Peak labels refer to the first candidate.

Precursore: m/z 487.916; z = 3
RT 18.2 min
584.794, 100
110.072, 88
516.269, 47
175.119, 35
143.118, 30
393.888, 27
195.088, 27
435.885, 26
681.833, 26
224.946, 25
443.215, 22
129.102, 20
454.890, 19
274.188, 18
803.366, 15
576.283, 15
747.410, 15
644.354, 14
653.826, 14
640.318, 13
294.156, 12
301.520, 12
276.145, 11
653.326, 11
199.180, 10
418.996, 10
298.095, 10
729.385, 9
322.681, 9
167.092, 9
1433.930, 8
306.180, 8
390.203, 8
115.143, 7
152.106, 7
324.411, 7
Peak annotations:
| m/z | ion |
|---|---|
| 175.12 | y1 +R |
| 644.35 | y5 |
| 322.68 | y5++ |
| 516.27 | y8++ +C[Carbamidomethyl]AR |
| 584.79 | y9++ +H |
| 653.33 | y10++ +H |
| 435.89 | y10+++ |
| 681.83 | y11++ +G |
| 454.89 | y11+++ |
| 294.16 | b3 +VGH |
| 576.28 | y9-NH3++ |
| 276.15 | b3-H2O |
| 129.10 | a2 |
| 167.09 | internal-GH-CO |
| 195.09 | internal-GH |
| 298.10 | internal-HC[Carbamidomethyl] |
| 110.07 | H immonium |
| 653.83 | y10++ isotope |
Best hit: VGHHC[Carbamidomethyl]ARPVC[Carbamidomethyl]LR [0.99]
Elemental formula: C60H100N24O15S2
Calculated mass: 1460.7241 Da
Explained intensity: 66%
Bond coverage: 6 of 11
Source protein: cysteine desulfurase (OGH68_08305, A0ABY6I685)
Organism: Streptomyces peucetius
Residues the ladder does not order: C5-R7, P8-L11

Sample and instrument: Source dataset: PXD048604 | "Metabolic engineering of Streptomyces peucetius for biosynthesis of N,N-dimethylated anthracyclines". The sample was taken from Streptomyces peucetius subsp. caesius. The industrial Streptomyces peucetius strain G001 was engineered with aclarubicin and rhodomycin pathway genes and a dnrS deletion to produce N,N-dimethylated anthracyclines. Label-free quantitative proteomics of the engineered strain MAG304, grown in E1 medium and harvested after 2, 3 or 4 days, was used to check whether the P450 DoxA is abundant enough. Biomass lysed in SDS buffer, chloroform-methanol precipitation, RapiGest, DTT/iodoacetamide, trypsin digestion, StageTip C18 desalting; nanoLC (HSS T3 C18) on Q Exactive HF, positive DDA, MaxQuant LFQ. Cleaved with trypsin. Spectra from Q Exactive HF, fragmentation method HCD.